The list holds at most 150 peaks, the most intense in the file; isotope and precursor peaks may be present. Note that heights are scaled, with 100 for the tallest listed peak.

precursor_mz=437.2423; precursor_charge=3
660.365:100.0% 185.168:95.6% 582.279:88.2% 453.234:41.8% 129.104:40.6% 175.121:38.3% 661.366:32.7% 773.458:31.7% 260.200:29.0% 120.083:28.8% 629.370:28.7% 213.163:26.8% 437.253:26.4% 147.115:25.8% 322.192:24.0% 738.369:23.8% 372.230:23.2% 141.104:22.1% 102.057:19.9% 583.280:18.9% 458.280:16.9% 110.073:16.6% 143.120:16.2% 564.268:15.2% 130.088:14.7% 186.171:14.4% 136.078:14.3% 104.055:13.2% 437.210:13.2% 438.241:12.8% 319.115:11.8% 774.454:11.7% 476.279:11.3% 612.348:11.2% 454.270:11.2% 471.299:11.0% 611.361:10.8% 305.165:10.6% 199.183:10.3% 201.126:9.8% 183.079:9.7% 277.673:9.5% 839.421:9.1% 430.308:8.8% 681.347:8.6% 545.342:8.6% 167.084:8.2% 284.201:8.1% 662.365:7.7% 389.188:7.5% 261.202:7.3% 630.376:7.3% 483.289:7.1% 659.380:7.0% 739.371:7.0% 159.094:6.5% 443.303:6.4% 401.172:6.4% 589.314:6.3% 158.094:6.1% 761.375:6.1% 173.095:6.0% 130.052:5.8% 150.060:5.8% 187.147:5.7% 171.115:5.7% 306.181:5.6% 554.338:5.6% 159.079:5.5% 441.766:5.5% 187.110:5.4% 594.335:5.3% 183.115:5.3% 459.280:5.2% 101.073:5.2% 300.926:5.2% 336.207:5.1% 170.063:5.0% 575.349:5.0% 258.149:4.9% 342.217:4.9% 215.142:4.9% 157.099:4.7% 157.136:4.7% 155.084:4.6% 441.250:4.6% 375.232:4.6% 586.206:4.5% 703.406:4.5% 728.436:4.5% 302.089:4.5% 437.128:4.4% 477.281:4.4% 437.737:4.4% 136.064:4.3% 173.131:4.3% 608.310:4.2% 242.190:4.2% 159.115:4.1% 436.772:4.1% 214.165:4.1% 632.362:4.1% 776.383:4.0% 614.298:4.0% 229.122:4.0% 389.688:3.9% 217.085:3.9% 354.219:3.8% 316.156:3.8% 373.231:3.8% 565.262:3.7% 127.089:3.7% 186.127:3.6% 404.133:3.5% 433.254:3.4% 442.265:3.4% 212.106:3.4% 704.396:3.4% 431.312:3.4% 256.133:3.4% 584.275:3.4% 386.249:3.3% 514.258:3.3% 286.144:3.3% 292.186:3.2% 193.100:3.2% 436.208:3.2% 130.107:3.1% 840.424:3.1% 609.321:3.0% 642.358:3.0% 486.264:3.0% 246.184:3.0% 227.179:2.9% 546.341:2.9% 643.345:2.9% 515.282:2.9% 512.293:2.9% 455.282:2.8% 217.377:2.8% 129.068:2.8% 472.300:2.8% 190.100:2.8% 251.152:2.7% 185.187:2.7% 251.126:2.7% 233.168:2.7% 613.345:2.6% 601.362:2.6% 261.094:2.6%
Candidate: [Carbamidomethyl]-KSVVTGVEMFR (weak); else K[Carbamidomethyl]SVVTGVEMFR (very weak)
The peaks do not settle the modification site.
Annotation for the first candidate:
102.057	imm E
104.055	imm M
120.083	imm F
158.094	y(1)-17
175.121	y(1)
186.127	b(1)
256.133	b(2)-17
258.149	internal VTG
277.673	b(5)-18^2
286.144	internal GVE
305.165	y(2)-17
306.181	b(6)-18^2
322.192	y(2)
354.219	b(3)-18
372.230	b(3)
373.231	b(3) iso1
443.303	a(4)
453.234	y(3)
454.270	b(4)-17
471.299	b(4)
472.300	b(4) iso1
554.338	b(5)-18
564.268	y(4)-18
582.279	y(4)
583.280	y(4) iso1
611.361	b(6)-18
612.348	b(6)-17
629.370	b(6)
630.376	b(6) iso1
681.347	y(5)
728.436	b(7)
738.369	y(6)
739.371	y(6) iso1
839.421	y(7)
840.424	y(7) iso1

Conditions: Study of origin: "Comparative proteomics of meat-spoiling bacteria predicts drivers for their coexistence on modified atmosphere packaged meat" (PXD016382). Sample details: material: bacterial cells; medium: meat simulation medium; time: exponential growth phase. The protease used was trypsin. Acquisition details: instrument Q Exactive HF-X, fragmentation HCD.